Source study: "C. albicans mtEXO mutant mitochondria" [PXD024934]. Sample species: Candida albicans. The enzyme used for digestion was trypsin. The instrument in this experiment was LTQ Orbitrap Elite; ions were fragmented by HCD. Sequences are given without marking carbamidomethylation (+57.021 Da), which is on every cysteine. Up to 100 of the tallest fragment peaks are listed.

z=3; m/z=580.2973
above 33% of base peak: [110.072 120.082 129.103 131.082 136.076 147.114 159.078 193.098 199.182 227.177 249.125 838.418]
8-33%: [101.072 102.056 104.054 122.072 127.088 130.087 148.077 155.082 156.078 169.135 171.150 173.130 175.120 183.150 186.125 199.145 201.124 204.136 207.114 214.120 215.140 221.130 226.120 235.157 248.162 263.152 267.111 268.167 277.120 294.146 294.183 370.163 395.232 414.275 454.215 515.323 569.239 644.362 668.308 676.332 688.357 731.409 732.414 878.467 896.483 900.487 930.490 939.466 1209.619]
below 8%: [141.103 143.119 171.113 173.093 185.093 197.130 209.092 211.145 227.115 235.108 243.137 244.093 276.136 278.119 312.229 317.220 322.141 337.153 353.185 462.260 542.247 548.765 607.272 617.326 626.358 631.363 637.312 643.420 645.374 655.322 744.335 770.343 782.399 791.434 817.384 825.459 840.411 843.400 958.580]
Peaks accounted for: {"immonium F": 120.082, "a2": 131.082, "y1-H2O": 129.103, "y1": 147.114, "b2": 159.078, "y4": 414.275, "y2": 204.136, "y2-H2O": 186.125, "y1-NH3": 130.087, "y5": 515.323, "immonium E": 102.056, "y11": 1209.619, "y8": 878.467, "y6": 644.362, "int PIG": 268.167, "y7": 791.434, "int SFS": 322.141, "y6-H2O": 626.358, "y14-NH3++": 782.399, "b8-H2O": 843.400, "y3": 317.220}
Ranking: {"SAENKPSFSFETPIGK": "firm"}
Mods: none | Calculated mass: 1737.8574 Da | Precursor error: +7.3 ppm | Matched intensity: 32% | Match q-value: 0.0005 | Source protein: Tes1p (TES1, Q59MF1) | Position in protein: 132-147 | Observed mass: 1737.870 Da | Residues whose order the peaks leave open: S1-A2, E3-K5, P6-F8